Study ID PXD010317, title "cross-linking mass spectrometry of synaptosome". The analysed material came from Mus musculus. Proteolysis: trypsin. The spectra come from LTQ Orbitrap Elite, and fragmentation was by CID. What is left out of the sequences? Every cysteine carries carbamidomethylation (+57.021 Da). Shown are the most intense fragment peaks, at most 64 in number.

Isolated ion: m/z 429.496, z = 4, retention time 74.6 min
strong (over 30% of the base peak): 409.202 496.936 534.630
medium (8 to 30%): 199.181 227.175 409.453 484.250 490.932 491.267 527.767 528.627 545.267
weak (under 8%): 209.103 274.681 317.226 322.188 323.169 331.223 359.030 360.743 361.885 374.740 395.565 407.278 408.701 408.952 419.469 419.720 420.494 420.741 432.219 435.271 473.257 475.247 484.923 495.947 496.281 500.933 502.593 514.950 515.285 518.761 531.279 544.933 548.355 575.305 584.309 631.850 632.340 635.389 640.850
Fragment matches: 432.219: y3, 632.340: y5, 484.250: y8++, 323.169: y8+++, 527.767: y9++, 584.309: y10++, 640.850: y11++, 473.257: y12+++, 496.936: y13+++, 534.630: y14+++, 227.175: b2, 435.271: b4, 548.355: b5, 274.681: b5++, 331.223: b6++, 374.740: b7++, 361.885: b10+++, 395.565: b11+++, 475.247: y8-H2O++, 518.761: y9-H2O++, 575.305: y10-H2O++, 631.850: y11-H2O++, 199.181: a2, 407.278: a4, 209.103: internal AH, 322.188: internal LAH
First choice: LLAHILSPTHTVQER (confidence 99%)
Modifications: none
Formula: C76H127N23O22
Theoretical neutral mass: 1713.9526 Da
Intensity explained: 59%
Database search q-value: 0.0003
Protein match: Lysosomal-trafficking regulator (Lyst, P97412)
Position in protein: 2734-2748
Protein's organism: Mus musculus
Neutral mass: 1713.955 Da
Order taken from the database: P8-H10, Q13-R15